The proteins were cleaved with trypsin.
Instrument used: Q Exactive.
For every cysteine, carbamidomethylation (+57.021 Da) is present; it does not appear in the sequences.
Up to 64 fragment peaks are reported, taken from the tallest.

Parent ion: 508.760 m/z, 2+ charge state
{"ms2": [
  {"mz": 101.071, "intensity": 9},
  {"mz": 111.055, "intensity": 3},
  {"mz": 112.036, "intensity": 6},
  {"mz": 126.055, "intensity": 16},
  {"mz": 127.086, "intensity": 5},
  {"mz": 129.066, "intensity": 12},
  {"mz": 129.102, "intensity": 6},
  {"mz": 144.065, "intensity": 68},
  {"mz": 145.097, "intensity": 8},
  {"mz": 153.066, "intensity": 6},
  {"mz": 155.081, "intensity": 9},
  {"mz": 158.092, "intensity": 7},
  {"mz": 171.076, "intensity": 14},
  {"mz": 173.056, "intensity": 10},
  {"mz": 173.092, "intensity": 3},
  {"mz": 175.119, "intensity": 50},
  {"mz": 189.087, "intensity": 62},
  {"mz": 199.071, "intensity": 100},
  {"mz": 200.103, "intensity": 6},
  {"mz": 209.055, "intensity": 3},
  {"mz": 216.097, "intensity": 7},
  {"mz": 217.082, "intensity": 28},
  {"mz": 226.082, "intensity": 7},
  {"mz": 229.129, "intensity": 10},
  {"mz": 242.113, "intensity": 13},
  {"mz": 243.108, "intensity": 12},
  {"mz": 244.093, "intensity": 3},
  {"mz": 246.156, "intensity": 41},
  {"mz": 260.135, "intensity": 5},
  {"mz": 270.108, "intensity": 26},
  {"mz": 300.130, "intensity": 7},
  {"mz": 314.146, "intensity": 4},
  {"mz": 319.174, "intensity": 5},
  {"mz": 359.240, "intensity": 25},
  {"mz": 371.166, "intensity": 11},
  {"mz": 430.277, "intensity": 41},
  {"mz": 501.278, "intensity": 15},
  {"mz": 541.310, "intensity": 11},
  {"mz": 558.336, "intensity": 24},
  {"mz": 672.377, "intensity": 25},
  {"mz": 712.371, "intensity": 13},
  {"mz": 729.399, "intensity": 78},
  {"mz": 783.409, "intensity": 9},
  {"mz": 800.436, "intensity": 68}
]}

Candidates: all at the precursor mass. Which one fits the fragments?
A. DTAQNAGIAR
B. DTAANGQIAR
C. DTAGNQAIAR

Choice C, DTAGNQAIAR. b and y ions with a match: 6 for A, 6 for B and 9 for C.

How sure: confident
Peak labels: 199.071 = b2-H2O, 729.399 = y7, 800.436 = y8, 189.087 = a2, 175.119 = y1, 430.277 = y4, 246.156 = y2, 217.082 = b2, 270.108 = b3-H2O, 672.377 = y6, 359.240 = y3, 558.336 = y5, 712.371 = y7-NH3, 243.108 = NQ internal, 129.066 = AG internal, 541.310 = y5-NH3, 371.166 = AGNQ internal, 229.129 = y2-NH3, 155.081 = TA-H2O internal, 783.409 = y8-NH3, 101.071 = imm. Q, 145.097 = TA-CO internal, 158.092 = y1-NH3, 300.130 = GNQ internal, 200.103 = QA internal, 314.146 = NQA internal, 173.092 = TA internal